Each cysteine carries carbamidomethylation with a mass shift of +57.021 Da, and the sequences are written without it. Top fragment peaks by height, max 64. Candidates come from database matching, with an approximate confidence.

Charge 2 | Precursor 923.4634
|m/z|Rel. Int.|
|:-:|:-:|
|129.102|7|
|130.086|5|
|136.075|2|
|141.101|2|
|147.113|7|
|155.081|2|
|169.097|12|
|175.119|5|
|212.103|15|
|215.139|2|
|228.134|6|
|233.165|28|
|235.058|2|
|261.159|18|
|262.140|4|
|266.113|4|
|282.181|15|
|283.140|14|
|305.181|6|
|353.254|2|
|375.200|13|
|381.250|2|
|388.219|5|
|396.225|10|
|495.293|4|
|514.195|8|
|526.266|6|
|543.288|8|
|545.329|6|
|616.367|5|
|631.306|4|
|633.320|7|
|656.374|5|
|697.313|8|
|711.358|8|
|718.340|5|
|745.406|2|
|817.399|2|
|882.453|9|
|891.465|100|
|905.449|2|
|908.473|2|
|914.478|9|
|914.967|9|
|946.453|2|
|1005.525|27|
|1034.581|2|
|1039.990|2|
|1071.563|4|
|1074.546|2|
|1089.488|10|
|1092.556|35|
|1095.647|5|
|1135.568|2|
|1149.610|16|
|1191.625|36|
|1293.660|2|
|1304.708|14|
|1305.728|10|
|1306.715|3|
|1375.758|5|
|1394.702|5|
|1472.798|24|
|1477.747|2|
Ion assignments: {"147.113": "y(1)", "305.181": "y(3)", "697.313": "y(7)", "1135.568": "y(11)", "711.358": "b(6)", "1034.581": "b(9)", "1149.610": "b(10)", "1293.660": "b(12)", "1394.702": "b(13)", "129.102": "y(1)-H2O", "130.086": "y(1)-NH3", "388.219": "y(4)-CH4SO", "633.320": "y(7)-CH4SO", "1071.563": "y(11)-CH4SO", "1477.747": "b(14)-CH4SO", "891.465": "p-CH4SO++"}
Suggested sequence: CLAN[-17.0265]LRPLLDSGTM[+15.9949]GTK (confidence 35%)
Precursor neutral mass: 1844.912 Da

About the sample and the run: Species listed for the study: Homo sapiens and Mus musculus. Sample details: strain: hiPSC-derived induced neurons; material: induced neurons; time: 3 weeks; extract: postsynaptic density fraction. The protease used was trypsin. Mass spectrometer Q Exactive, fragmentation HCD.